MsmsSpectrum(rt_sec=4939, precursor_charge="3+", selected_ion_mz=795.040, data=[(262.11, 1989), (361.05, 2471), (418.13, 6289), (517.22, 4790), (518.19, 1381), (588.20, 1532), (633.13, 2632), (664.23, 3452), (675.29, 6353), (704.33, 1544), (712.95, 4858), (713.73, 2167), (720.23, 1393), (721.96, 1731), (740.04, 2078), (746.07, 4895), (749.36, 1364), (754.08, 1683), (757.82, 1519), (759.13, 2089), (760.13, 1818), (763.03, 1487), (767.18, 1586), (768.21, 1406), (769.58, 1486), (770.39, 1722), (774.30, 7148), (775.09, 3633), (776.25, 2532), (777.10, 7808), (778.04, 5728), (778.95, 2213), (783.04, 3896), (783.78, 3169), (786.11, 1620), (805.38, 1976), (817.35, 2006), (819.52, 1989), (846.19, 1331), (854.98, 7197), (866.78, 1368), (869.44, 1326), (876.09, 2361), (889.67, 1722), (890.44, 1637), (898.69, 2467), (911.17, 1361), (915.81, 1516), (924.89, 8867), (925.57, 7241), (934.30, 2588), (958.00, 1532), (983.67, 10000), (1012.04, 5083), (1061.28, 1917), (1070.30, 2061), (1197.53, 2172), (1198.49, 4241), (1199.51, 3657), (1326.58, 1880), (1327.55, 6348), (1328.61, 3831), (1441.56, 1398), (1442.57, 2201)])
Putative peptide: EASDMVLADDNFSTIVSAVGEGR
Posterior probability: 90%
Formula: C99H159N27O39S; Monoisotopic mass: 2382.1009 Da; Explained intensity: 41%; Bonds covered: 10 of 22; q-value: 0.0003; Measured neutral mass: 2382.098 Da
Fragment assignments: y3 at 361.05; y4 at 418.13; y5 at 517.22; y5 iso1 at 518.19; y6 at 588.20; b6 at 633.13; y7 at 675.29; y8 at 774.30; y15^2+ at 783.78; b15^2+ at 805.38; b8 at 817.35; y16^2+ at 819.52; b16^2+ at 854.98; y9-18 at 869.44; y17^2+ at 876.09; b17^2+ at 898.69; y18^2+ at 925.57; b18^2+ at 934.30; b19^2+ at 983.67; b20^2+ at 1012.04

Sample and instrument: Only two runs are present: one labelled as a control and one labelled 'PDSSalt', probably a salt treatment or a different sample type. Digest: trypsin. The fragments were produced by CID. Expect fragment mass errors of up to 0.5 m/z.